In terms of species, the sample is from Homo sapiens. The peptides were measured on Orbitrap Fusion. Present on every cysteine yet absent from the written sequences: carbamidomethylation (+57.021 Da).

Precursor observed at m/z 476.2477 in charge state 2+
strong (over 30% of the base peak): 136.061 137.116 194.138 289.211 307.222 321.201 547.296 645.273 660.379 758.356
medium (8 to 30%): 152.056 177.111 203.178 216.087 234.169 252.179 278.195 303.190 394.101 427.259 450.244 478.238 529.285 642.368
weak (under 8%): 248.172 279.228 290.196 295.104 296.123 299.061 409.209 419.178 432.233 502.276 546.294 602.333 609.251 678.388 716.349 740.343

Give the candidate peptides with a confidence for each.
{"GK[Label:13C(6)15N(2)]LPES[Phospho]PK[Label:13C(6)15N(2)]": 0.99}

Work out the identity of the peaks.
y1-H2O at 137.12, b2-NH3 at 177.11, b2 at 194.14, y2-H2O at 234.17, y2 at 252.18, a3 at 279.23, b3-H2O at 289.21, b3-NH3 at 290.20, b3 at 307.22, y3-H3PO4 at 321.20, internal-PES[Phospho] at 394.10, y3 at 419.18, parent-H3PO4++ at 427.26, y4-H3PO4 at 450.24, y5-H3PO4 at 547.30, b6-H3PO4 at 602.33, y5 at 645.27, y6-H3PO4 at 660.38, y6-H2O at 740.34, y6 at 758.36

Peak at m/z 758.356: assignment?
Peak at m/z 758.356, assigned y6: the last 6 residues (LPESPK), charge 1+.